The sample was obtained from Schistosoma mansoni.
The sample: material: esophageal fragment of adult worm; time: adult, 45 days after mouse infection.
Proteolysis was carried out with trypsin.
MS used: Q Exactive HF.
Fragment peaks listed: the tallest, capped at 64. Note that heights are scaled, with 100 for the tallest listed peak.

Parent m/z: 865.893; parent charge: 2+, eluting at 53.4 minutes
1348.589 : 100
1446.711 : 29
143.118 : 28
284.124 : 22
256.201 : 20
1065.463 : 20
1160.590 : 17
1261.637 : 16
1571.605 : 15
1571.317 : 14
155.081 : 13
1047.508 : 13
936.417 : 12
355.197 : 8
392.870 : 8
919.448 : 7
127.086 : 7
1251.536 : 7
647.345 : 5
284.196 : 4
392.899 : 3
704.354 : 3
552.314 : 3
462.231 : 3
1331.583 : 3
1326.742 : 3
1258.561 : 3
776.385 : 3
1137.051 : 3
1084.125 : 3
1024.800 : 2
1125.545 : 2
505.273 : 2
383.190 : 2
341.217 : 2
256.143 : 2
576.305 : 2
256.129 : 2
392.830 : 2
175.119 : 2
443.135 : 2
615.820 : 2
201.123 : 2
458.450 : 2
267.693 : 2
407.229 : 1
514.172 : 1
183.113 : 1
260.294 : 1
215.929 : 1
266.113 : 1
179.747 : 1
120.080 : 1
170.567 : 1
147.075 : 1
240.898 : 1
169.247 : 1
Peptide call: GPEVPWEC(cam)EAASSVGR
Conf.: 99%
Calculated mass: 1729.7730 Da | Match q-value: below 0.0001 | Precursor neutral mass: 1729.771 Da
Assigned peaks: a2 = 127.086, b2 = 155.081, y1 = 175.119, a3 = 256.129, b3-H2O = 266.113, b3 = 284.124, a4 = 355.197, b4 = 383.190, b5-H2O = 462.231, y5 = 505.273, y6 = 576.305, y7 = 647.345, y8 = 776.385, y9 = 936.417, y10 = 1065.463, y11 = 1251.536, y12 = 1348.589